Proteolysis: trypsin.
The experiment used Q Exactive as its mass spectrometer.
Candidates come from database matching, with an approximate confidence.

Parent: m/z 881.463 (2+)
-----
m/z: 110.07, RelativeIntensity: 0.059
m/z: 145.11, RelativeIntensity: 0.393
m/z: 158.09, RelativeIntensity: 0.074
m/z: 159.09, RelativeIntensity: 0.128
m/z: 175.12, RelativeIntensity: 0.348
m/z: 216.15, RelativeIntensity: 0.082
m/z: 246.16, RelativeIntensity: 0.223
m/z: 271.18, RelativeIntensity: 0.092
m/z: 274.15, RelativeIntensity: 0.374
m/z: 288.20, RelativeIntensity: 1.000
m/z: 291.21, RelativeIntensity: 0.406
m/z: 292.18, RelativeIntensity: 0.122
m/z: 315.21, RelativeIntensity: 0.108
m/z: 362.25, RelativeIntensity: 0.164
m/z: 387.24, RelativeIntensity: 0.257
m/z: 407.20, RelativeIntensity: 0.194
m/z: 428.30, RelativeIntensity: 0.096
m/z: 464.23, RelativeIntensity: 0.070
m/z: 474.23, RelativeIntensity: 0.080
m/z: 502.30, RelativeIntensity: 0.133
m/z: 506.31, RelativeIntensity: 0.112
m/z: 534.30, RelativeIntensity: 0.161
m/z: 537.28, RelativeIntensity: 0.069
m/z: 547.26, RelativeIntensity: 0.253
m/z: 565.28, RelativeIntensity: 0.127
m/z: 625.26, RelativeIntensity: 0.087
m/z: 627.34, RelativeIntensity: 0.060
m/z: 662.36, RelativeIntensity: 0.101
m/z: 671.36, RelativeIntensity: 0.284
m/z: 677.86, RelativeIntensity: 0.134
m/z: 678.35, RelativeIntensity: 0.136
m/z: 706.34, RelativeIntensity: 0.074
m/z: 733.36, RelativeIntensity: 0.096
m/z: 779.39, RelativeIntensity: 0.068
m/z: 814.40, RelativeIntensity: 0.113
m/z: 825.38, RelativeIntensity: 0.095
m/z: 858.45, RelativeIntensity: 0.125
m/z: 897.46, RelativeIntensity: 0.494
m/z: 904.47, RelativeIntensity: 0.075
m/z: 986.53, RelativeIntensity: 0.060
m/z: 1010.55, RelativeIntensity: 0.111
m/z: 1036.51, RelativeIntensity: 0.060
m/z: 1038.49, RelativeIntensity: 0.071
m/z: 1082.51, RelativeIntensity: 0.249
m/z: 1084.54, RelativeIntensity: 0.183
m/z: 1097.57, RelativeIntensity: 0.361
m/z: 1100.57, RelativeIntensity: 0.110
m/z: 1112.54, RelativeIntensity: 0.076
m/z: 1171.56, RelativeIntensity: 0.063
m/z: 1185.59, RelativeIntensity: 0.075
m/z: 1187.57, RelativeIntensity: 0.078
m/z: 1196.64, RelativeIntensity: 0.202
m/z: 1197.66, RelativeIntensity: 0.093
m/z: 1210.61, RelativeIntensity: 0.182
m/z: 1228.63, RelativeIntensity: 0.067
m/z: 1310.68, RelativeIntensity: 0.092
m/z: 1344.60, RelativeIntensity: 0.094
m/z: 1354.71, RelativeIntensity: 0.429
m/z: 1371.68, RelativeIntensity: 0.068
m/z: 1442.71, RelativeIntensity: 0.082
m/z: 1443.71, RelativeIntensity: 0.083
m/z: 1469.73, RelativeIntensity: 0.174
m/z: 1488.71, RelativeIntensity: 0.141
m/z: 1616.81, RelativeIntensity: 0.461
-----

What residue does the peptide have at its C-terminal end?
That is arginine (R).

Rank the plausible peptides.
(+144.10)-ELFQNQLQDVN(+0.98)LR
P(correct): 99%

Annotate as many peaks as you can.
y1: 175.12
y2: 288.20
y4: 502.30
y8: 986.53
y9: 1100.57
y10: 1228.63
b1: 274.15
b2: 387.24
b3: 534.30
b4: 662.36
b6: 904.47
y1-NH3: 158.09
y2-NH3: 271.18
y10-H2O: 1210.61
a1: 246.16
a3: 506.31
tag ion: 145.11

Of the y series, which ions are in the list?
y1, y2, y4, y8, y9 and y10.